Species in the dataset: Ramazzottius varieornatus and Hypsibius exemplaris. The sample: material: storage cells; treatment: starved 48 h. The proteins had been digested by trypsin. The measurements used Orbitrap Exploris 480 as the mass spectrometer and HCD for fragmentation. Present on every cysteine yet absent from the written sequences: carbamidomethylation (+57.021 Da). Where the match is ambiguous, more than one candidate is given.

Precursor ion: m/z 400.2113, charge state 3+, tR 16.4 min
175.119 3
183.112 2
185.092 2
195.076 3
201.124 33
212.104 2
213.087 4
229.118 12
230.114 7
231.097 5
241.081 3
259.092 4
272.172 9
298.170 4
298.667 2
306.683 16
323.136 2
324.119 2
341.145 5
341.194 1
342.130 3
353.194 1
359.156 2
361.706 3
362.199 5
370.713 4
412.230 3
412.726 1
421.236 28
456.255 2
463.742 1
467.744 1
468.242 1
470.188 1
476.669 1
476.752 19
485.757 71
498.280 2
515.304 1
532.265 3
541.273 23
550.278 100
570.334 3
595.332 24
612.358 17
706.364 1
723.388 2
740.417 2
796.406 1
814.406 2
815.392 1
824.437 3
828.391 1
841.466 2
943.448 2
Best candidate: VEETQPSRPR, secure
PTMs: none
Theoretical neutral mass: 1197.6102 Da
Error: +1.6 ppm
Intensity explained: 92%
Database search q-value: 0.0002
Order taken from the database: S7-R8
Fragment annotation: 550.278 y9^2 | 485.757 y8^2 | 201.124 a2 | 421.236 y7^2 | 595.332 y5-17 | 541.273 y9-18^2 | 476.752 y8-18^2 | 612.358 y5 | 306.683 y5^2 | 229.118 b2 | 272.172 y2 | 230.114 TQ internal | 362.199 y6-17^2 | 341.145 ETQ-18 internal | 231.097 ET internal | 259.092 EE internal | 213.087 ET-18 internal | 370.713 y6^2 | 298.170 y5-17^2 | 175.119 y1 | 412.230 y7-18^2 | 241.081 EE-18 internal | 361.706 y6-18^2 | 824.437 y7-17 | 723.388 y6-17 | 359.156 ETQ internal | 498.280 y4-17 | 185.092 PS internal | 841.466 y7 | 212.104 TQ-18 internal | 740.417 y6 | 341.194 PSR internal | 412.726 y7-17^2 | 515.304 y4